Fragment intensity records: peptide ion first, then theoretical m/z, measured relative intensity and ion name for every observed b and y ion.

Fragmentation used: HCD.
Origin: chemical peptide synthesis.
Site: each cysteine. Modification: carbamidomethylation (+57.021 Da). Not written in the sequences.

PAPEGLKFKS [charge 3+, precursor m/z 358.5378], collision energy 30
106.050 220 y1
169.097 509 b2
234.145 190 y2
255.158 30 y4++
266.150 30 b3
311.700 20 y5++
340.211 60 y6++
381.213 170 y3
395.193 60 b4
404.732 40 y7++
452.214 140 b5
453.258 999 y8++
488.777 150 y9++
509.308 180 y4
565.298 30 b6
622.392 30 y5
679.414 290 y6
693.393 10 b7
808.456 230 y7
905.509 30 y8

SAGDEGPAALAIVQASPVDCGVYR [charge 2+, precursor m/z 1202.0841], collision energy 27
175.119 114 y1
331.125 29 b4
338.182 143 y2
437.251 29 y3
460.167 29 b5
494.272 114 y4
517.189 57 b6
654.303 371 y5
685.279 143 b8
756.316 342 b9
769.330 200 y6
869.400 400 b10
940.437 428 b11
943.993 114 y18++
965.451 913 y8
972.504 57 y19++
1052.483 885 y9
1053.521 742 b12
1123.050 29 y22++
1123.520 657 y10
1152.589 228 b13
1251.579 828 y11
1280.648 143 b14
1350.647 999 y12
1438.717 86 b16
1463.731 485 y13
1534.768 628 y14
1535.770 485 b17
1647.852 342 y15
1718.889 143 y16
1886.979 29 y18
1944.001 29 y19

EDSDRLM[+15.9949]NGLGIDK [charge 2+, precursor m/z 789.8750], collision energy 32
147.113 757 y1
262.140 999 y2
375.224 182 y3
432.245 545 y4
517.714 182 b9++
566.811 151 y10++
602.351 121 y6
667.840 454 y12++
725.354 212 y13++
977.399 151 b8
1034.421 121 b9
1147.505 212 b10
1204.526 333 b11
1317.610 212 b12
1432.637 242 b13

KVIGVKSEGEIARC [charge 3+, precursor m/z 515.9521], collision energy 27
179.048 50 y1
228.171 100 b2
260.139 10 y4++
335.150 20 y2
341.255 60 b3
356.739 10 b7++
398.276 20 b4
406.187 90 y3
421.261 40 b8++
461.208 20 y8++
497.345 80 b5
514.293 30 b10++
519.271 110 y4
525.256 110 y9++
570.835 30 b11++
574.790 30 y10++
603.301 280 y11++
625.440 20 b6
648.313 30 y5
659.843 999 y12++
705.335 140 y6
709.377 490 y13++
834.377 30 y7
921.409 80 y8
1049.504 20 y9

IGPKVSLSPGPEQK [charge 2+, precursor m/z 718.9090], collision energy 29
147.113 130 y1
268.166 20 b3
275.171 190 y2
396.261 180 b4
495.329 450 b5
501.267 110 y4
558.288 40 y5
581.827 30 b12++
582.361 160 b6
585.330 40 y11++
633.856 999 y12++
645.856 40 b13++
655.341 869 y6
662.367 799 y13++
695.445 240 b7
742.373 460 y7
782.477 599 b8
855.457 120 y8
936.551 110 b10
942.489 809 y9
1041.557 460 y10
1162.647 220 b12
1169.652 70 y11
1290.705 70 b13

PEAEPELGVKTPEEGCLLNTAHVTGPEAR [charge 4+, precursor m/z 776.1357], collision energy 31
175.119 233 y1
227.103 999 b2
246.156 400 y2
298.140 533 b3
427.182 666 b4
433.728 233 y8++
472.251 100 y4
529.273 233 y5
576.301 83 b11++
576.791 150 y11++
630.321 749 y6
633.333 117 y12++
650.983 150 y18+++
653.278 100 b6
727.364 50 y20+++
729.389 383 y7
766.362 150 b7
779.394 67 y22+++
798.402 200 y15++
817.088 50 y23+++
823.383 117 b8
858.423 67 b24+++
862.923 133 y16++
866.448 483 y8
877.430 117 b25+++
892.453 366 y25+++
918.938 67 b17++
922.452 150 b9
927.444 150 y17++
935.468 117 y26+++
937.485 250 y9
959.147 100 y27+++
975.480 50 b18++
975.971 616 y18++
976.475 633 b28+++
1002.161 67 y28+++
1026.494 200 y19++
1038.533 150 y10
1090.542 183 y20++
1118.544 67 b21++
1151.594 67 b11
1152.576 333 y11
1168.587 100 y22++
1265.660 133 y12
1315.642 67 b25++

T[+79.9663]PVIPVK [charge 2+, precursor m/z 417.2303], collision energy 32
147.113 270 y1
246.181 50 y2
326.723 490 y6++
343.234 999 y3
456.318 320 y4
555.386 200 y5
652.439 370 y6

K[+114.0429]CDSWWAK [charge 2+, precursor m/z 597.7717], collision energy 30
147.113 739 y1
218.150 889 y2
403.176 190 b2
404.229 599 y3
489.200 40 b6++
518.203 150 b3
590.309 150 y4
605.235 90 b4
677.341 320 y5
791.314 410 b5
792.367 999 y6
952.398 979 y7
977.393 260 b6
1048.431 190 b7

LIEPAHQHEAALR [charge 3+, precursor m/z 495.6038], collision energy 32
175.119 178 y1
227.175 300 b2
288.203 33 y2
348.693 22 y6++
356.218 33 b3
359.240 44 y3
395.216 11 b7++
412.722 22 y7++
430.277 155 y4
481.252 466 y8++
516.770 200 y9++
559.320 166 y5
565.297 999 y10++
629.818 166 y11++
686.360 100 y12++
696.379 311 y6
824.437 211 y7
961.496 55 y8
1032.533 33 y9
1129.586 22 y10